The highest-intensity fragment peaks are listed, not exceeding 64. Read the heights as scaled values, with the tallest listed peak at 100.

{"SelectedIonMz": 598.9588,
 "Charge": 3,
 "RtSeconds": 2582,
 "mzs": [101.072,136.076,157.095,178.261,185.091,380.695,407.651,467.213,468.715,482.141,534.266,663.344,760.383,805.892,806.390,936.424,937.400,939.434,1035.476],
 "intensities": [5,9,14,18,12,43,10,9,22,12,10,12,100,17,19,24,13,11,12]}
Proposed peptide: SPSVAHNENVPDDSKAK (90%)
Modifications: none
Theoretical neutral mass: 1793.8544 Da
Precursor mass error: +0.1 ppm
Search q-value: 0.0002
Observed mass: 1793.855 Da
Residues whose order the peaks leave open: S1-P2, S3-N9, D12-K17
Interpreted peaks: y6+ = 663.344, y7+ +P = 760.383, y7++ = 380.695, y15++ = 805.892, b2+ +SP = 185.091, b9+ = 936.424, b9++ = 468.715, b10+ +V = 1035.476, a2+ = 157.095, y15++ isotope = 806.390

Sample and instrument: Sample details: organism: Saccharomyces cerevisiae. Cleavage enzyme: trypsin. Method used for fragmentation: HCD.